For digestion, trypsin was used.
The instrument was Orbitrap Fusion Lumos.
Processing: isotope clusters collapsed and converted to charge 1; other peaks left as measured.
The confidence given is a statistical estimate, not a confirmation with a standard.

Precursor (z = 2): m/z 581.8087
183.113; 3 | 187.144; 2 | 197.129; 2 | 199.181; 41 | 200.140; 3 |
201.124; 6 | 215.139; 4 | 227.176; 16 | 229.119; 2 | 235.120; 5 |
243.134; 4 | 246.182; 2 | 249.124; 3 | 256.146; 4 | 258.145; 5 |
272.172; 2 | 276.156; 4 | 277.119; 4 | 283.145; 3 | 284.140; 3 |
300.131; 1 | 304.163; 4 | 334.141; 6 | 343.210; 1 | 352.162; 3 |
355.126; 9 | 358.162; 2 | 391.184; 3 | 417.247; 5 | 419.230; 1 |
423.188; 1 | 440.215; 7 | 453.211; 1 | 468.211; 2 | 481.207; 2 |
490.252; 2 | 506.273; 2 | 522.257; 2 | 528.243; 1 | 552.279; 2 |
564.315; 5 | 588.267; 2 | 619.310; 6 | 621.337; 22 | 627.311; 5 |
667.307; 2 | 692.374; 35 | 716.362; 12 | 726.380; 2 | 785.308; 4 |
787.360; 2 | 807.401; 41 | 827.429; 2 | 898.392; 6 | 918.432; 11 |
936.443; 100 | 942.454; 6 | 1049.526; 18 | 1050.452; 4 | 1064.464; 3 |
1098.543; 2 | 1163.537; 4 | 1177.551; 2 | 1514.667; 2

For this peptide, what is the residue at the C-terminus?
Residue: arginine (R).

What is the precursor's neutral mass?
Mass (neutral) 1161.603 Da, computed as (m/z − 1.00728) × 2.

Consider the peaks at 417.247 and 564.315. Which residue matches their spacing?
With a residue mass of 147.068, phenylalanine (F) matches the gap of 147.068.

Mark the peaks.
304.163  y(2)
417.247  y(3)
564.315  y(4)
621.337  y(5)
692.374  y(6)
807.401  y(7)
936.443  y(8)
1049.526  y(9)
227.176  b(2)
918.432  y(8)-H2O
199.181  a(2)
215.139  internal LE-CO
243.134  internal LE
358.162  internal LED

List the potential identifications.
LLEDAGFIER - almost certain